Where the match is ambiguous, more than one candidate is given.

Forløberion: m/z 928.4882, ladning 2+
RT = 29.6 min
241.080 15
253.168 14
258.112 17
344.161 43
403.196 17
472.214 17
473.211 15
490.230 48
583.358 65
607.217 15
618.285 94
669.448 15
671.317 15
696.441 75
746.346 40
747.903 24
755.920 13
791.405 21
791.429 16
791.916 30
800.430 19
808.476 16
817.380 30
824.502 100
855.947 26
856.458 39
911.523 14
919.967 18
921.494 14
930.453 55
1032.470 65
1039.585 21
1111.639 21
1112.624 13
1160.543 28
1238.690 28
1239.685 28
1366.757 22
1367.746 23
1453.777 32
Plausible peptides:
- KAAAQLLQSQAQQSGAQQ, 0.99
Mods: none; Chemical formula: C76H130N26O28; Monoisotopic mass: 1854.9548 Da; Precursor mass error: +3.8 ppm; Explained intensity: 68%; Protein's organism: Homo sapiens; Cleavage: one end was not made by the enzyme
Fragment matches: 253.168 is b3-H2O; 258.112 is y2-NH3; 344.161 is int(QSQ); 403.196 is y4; 472.214 is y5-H2O; 490.230 is y5; 583.358 is b6; 618.285 is y6; 696.441 is b7; 746.346 is y7; 791.429 is b16^2; 817.380 is y8; 824.502 is b8; 911.523 is b9; 919.967 is p-NH3^2; 1032.470 is y10; 1039.585 is b10; 1160.543 is y11; 1238.690 is b12; 1239.685 is b12 iso1; 1366.757 is b13; 1453.777 is b14

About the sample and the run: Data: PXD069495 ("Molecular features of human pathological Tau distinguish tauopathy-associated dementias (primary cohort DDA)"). Derived from Homo sapiens. Recorded for this sample: material: cerebral cortex; clinical group: Alzheimer disease; extract: sarkosyl-insoluble fraction. Digest: trypsin. Instrument | timsTOF Pro.